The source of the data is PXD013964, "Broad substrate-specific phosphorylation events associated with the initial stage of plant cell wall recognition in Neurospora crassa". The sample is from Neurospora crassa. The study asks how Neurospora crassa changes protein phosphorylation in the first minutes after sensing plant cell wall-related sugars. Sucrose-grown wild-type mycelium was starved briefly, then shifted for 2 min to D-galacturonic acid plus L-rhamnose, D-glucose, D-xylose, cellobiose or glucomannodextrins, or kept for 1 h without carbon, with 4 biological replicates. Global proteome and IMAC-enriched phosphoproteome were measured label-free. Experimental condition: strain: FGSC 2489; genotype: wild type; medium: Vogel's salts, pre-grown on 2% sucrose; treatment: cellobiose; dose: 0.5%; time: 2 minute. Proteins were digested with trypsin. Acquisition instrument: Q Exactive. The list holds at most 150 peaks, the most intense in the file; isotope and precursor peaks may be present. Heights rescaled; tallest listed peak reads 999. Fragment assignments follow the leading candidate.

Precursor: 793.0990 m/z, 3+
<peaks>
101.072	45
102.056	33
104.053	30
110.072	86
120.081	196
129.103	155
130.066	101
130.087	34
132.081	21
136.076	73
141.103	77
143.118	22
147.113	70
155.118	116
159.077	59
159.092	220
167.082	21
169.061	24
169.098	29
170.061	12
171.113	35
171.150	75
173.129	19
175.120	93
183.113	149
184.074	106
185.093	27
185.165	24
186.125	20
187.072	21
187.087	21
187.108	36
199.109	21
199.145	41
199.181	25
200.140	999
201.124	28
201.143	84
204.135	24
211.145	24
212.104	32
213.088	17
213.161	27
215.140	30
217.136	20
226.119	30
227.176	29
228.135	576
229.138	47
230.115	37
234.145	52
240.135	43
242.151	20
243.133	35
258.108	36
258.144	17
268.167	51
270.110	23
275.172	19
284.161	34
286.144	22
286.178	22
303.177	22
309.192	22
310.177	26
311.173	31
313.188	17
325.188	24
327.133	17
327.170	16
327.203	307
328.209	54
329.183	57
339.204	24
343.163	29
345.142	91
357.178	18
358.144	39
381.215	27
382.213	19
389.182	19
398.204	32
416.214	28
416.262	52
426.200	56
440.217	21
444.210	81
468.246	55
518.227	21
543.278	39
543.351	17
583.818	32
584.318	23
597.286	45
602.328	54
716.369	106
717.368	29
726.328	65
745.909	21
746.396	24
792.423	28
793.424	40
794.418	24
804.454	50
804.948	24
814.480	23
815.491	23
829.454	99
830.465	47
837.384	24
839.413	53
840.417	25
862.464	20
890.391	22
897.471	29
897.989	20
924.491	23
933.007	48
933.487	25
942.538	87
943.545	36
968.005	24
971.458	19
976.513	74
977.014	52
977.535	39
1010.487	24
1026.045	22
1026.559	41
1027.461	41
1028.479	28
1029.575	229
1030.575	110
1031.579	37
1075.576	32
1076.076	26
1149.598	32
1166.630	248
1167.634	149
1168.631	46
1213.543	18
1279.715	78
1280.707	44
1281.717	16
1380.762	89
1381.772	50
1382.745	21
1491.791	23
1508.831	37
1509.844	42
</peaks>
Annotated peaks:
* 175.120 = y1
* 303.177 = y2
* 416.262 = y3
* 602.328 = y5
* 716.369 = y6
* 829.454 = y7
* 942.538 = y8
* 1029.575 = y9
* 1166.630 = y10
* 583.818 = y10²⁺
* 1279.715 = y11
* 1380.762 = y12
* 1508.831 = y13
* 804.454 = y14²⁺
* 897.471 = y16²⁺
* 933.007 = y17²⁺
* 976.513 = y18²⁺
* 1026.045 = y19²⁺
* 1075.576 = y20²⁺
* 228.135 = b2
* 327.203 = b3
* 1149.598 = y10-NH3
* 1491.791 = y13-NH3
* 745.909 = y13-H2O²⁺
* 746.396 = y13-NH3²⁺
* 924.491 = y17-NH3²⁺
* 968.005 = y18-NH3²⁺
* 309.192 = b3-H2O
* 310.177 = b3-NH3
* 200.140 = a2
* 159.077 = SA internal
* 169.098 = VS-H2O internal
* 171.150 = VV-CO internal
* 173.129 = SL-CO internal
* 183.113 = SL-H2O internal
* 185.165 = IV-CO internal
* 187.072 = AD internal
* 187.108 = VS internal
* 199.145 = VV internal
* 199.181 = LL-CO internal
* 201.124 = SL internal
* 212.104 = QT-H2O internal
* 213.161 = IV internal
* 215.140 = TL internal
* 227.176 = LL internal
* 230.115 = QT internal
* 240.135 = VSA-H2O internal
* 242.151 = LQ internal
* 243.133 = EL internal
* 258.108 = AAD internal
* 258.144 = VSA internal
* 268.167 = VVS-H2O internal
* 286.178 = VVS internal
* 311.173 = VQT-H2O internal
* 329.183 = VQT internal
* 343.163 = DVQ internal
* 345.142 = SAAD internal
* 357.178 = AADV internal
* 444.210 = DVQT internal
* 101.072 = imm(Q)
* 102.056 = imm(E)
* 110.072 = imm(H)
* 201.143 = a2+i
* 229.138 = b2+i
* 328.209 = b3+i
* 584.318 = y10²⁺+i
* 717.368 = y6+i
* 943.545 = y8+i
* 977.014 = y18²⁺+i
* 1030.575 = y9+i
* 1031.579 = y9+2i
* 1076.076 = y20²⁺+i
* 1167.634 = y10+i
* 1168.631 = y10+2i
* 1381.772 = y12+i
* 1509.844 = y13+i
Candidates, best first:
* NIVVSAADVQTLHSLLNGELQR (prob. 99%)
Modifications: none
Formula: C102H173N31O34
Precursor error: -0.4 ppm
Matched intensity: 66%
Backbone bonds with an ion: 18 of 21
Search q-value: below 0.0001
Source protein: Signal recognition particle subunit SRP68 (NCU10927, A7UWE1)
Position in protein: 495-516
Protein's organism: Neurospora crassa
Neutral mass: 2376.275 Da
Order not shown by the fragments: N1-I2, A7-D8, G18-E19